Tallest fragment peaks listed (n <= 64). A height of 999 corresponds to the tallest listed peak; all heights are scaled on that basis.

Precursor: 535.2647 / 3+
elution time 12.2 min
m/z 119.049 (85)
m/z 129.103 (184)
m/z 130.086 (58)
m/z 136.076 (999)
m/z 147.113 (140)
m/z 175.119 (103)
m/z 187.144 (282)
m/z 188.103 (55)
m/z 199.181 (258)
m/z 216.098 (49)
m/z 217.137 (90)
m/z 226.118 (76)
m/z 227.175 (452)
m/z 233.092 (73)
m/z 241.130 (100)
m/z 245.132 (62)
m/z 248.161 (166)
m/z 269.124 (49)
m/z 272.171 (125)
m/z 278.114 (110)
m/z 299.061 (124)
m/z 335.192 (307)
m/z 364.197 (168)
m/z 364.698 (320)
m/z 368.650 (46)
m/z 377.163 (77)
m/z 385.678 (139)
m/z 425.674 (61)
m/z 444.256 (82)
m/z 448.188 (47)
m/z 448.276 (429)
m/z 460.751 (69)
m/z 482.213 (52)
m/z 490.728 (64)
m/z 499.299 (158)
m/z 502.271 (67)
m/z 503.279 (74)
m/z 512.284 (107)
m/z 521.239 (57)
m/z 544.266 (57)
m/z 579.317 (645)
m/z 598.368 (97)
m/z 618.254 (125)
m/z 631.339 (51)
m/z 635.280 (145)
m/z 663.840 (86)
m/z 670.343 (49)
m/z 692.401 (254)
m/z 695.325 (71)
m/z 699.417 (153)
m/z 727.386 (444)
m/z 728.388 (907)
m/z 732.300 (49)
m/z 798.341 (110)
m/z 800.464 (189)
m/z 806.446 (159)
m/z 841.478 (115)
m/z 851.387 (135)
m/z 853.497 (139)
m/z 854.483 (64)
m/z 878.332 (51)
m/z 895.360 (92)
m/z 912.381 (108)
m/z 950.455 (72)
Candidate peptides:
  YNKDNYNIMLSTK, confident
Mods: none
Formula: C70H110N18O23S
Mass error: +0.7 ppm
Matched intensity: 41%
Cleavages seen: 10 of 12
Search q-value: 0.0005
Stretches of unproven order: Y1-N2, K3-D4
Annotated peaks: 129.103 y1-H2O, 130.086 y1-NH3, 136.076 immonium Y, 147.113 y1, 248.161 y2, 278.114 b2, 335.192 y3, 448.188 b7-NH3²⁺, 448.276 y4, 521.239 b4, 579.317 y5, 618.254 b5-NH3, 635.280 b5, 663.840 y11²⁺, 692.401 y6, 798.341 b6, 806.446 y7, 895.360 b7-NH3, 912.381 b7

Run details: Conditions of this sample: organism: unclassified Chromatiaceae bacterium; strain: isolate SS13; material: cells. Digestion protease: trypsin. Acquisition was done on Q Exactive HF.